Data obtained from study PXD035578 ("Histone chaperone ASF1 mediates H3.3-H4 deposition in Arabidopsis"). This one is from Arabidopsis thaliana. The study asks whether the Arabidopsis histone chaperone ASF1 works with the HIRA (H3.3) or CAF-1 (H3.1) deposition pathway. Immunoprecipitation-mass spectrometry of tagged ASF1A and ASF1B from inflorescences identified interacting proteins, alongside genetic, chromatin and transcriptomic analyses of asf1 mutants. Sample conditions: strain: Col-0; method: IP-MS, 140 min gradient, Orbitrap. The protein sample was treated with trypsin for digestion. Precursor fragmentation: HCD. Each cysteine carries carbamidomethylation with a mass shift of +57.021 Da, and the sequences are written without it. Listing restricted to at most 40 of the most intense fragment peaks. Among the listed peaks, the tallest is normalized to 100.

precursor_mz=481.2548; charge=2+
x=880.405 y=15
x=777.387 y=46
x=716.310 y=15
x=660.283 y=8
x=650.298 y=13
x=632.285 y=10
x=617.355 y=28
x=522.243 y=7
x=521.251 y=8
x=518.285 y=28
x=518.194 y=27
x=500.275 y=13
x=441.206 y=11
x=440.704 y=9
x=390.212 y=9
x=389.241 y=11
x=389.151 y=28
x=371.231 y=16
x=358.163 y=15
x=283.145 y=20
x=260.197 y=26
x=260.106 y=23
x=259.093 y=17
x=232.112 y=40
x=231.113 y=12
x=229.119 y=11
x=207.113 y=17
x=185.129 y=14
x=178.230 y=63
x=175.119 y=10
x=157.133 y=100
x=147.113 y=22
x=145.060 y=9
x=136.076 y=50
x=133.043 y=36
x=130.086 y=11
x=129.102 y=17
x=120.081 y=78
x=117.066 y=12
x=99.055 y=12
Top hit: ALCVEELK
P(correct): 99%
PTMs: only the fixed ones | Monoisotopic mass: 960.4950 Da | Matched intensity: 48% | Order not shown by the fragments: A1-L2
Peak annotations:
mz,ion
157.133,a2
777.387,y6
133.043,imm C(cam)
389.151,int. CVE
617.355,y5
518.285,y4
518.194,int. CVEE
260.197,y2
147.113,y1
129.102,y1-H2O
371.231,y3-H2O
358.163,int. VEE
185.129,b2
500.275,y4-H2O
389.241,y3
130.086,y1-NH3